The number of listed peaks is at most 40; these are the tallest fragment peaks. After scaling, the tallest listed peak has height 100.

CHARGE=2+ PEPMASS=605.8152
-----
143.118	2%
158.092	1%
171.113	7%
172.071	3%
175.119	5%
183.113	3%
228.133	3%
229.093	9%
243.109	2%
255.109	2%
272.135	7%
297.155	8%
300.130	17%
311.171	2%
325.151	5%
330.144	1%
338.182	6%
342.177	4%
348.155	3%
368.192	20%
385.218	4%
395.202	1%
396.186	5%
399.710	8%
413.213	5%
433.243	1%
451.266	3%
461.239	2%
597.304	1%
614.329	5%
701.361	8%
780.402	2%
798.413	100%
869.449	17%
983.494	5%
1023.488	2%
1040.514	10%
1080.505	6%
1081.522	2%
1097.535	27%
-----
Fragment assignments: y1 at 175.119, y2 at 338.182, y3 at 451.266, y4 at 614.329, y5 at 701.361, y6 at 798.413, y6++ at 399.710, y7 at 869.449, y8 at 983.494, y9 at 1040.514, y10 at 1097.535, b2 at 171.113, b3 at 228.133, b4 at 342.177, b5 at 413.213, b7 at 597.304, y1-NH3 at 158.092, y6-H2O at 780.402, y9-NH3 at 1023.488, y10-NH3 at 1080.505, b4-NH3 at 325.151, b5-H2O at 395.202, b5-NH3 at 396.186, a2 at 143.118, a5 at 385.218, GN internal at 172.071, GGN internal at 229.093, GNA internal at 243.109, GGNA internal at 300.130, PSY-H2O internal at 330.144, PSY internal at 348.155, PSYI internal at 461.239
Top hit: IGGNAPSYIYR [high]
Modified residues: none
Precursor mass error: +1.3 ppm
Bonds covered: 10 of 10
From protein: Translation initiation factor eIF2B subunit beta (EIF2B2, P49770)
Position in protein: 328-338
Organism: Homo sapiens

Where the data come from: Material from Homo sapiens was analysed. The peptide ions were fragmented by HCD.